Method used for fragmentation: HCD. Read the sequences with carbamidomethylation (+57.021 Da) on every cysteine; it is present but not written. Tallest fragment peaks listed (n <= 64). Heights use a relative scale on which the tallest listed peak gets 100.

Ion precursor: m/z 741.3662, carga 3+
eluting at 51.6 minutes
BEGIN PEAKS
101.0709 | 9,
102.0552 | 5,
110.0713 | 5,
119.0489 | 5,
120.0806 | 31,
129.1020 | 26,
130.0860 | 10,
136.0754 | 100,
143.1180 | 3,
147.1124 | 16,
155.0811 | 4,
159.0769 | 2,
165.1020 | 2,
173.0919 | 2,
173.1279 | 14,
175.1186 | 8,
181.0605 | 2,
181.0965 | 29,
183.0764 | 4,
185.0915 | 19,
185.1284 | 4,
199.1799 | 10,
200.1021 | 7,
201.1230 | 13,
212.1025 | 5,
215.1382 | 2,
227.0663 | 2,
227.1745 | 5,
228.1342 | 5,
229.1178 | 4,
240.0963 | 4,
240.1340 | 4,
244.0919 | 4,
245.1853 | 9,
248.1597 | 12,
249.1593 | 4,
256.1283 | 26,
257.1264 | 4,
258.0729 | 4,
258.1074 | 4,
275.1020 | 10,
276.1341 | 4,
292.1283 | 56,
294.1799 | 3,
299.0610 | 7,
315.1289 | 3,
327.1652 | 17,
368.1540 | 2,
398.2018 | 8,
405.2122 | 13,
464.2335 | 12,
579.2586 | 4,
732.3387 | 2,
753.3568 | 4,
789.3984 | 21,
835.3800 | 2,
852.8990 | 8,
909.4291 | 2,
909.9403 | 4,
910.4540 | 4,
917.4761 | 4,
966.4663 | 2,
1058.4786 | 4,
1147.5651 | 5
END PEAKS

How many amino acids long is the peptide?
19 residues long.

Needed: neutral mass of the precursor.
The calculation (m/z − 1.00728) × 3 returns 2221.077 Da.

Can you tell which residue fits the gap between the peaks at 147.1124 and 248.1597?
Taking the difference yields 101.0473, in agreement with threonine (T), residue mass 101.0477.

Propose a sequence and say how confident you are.
YQLIAQDNETEKPIDSETK
ID confidence: 99%

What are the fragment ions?
imm(Q) 101.0709; imm(E) 102.0552; y1-H2O+ 129.1020; y1-NH3+ 130.0860; imm(Y) 136.0754; y1+ 147.1124; internal IA 185.1284; internal LI-CO 199.1799; internal AQ 200.1021; internal ID-CO 201.1230; internal LI 227.1745; internal ID 229.1178; internal QD 244.0919; y2+ 248.1597; b2-NH3+ 275.1020; b2+ 292.1283; internal AQD 315.1289; b3+ 405.2122; y4+ 464.2335; y5+ 579.2586; y13++ 753.3568; y7+ 789.3984; y15++ 852.8990; y16++ 909.4291; b9-NH3+ 1058.4786; y10+ 1147.5651

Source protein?
Excitatory amino acid transporter 1 (SLC1A3, P43003), residues 523 to 541.